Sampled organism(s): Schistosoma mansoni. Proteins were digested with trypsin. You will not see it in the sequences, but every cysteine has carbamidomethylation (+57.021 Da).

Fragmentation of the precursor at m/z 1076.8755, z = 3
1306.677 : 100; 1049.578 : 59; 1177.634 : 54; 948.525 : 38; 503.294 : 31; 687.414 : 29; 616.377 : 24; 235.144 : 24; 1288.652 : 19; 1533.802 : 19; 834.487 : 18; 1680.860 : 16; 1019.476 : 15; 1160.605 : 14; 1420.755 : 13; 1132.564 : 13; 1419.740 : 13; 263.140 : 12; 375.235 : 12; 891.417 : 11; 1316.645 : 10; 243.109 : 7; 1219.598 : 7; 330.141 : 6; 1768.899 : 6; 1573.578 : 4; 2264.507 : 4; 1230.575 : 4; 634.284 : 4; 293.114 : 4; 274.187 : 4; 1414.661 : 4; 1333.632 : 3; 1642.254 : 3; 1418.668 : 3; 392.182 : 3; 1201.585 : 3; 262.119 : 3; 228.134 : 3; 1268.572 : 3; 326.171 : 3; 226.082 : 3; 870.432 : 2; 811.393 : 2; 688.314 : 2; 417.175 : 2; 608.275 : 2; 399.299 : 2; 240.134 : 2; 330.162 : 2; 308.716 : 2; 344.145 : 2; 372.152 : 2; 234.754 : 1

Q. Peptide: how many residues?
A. Its length is 27 residues.

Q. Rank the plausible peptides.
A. VYENQKEQLSNQSFNIEQTNFAIQTVR [0.99]

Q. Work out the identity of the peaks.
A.
- 274.187: y2
- 375.235: y3
- 503.294: y4
- 616.377: y5
- 687.414: y6
- 834.487: y7
- 948.525: y8
- 1049.578: y9
- 1177.634: y10
- 1306.677: y11
- 1533.802: y13
- 1680.860: y14
- 263.140: b2
- 392.182: b3
- 634.284: b5
- 891.417: b7
- 1019.476: b8
- 1132.564: b9
- 1219.598: b10
- 1333.632: b11
- 1160.605: y10-NH3
- 1288.652: y11-H2O
- 1201.585: b10-H2O
- 1418.668: b24-H2O^2
- 235.144: a2
- 228.134: int. NI
- 243.109: int. NQ
- 262.119: int. FN
- 293.114: int. YE
- 330.141: int. SNQ
- 372.152: int. ENQ
- 417.175: int. SNQS

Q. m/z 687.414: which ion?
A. The signal at m/z 687.414 corresponds to y6, namely the last 6 residues (AIQTVR), charge 1+.

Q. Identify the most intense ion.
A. m/z 1306.677 is assigned as y11, that is, the last 11 residues (EQTNFAIQTVR), charge 1+.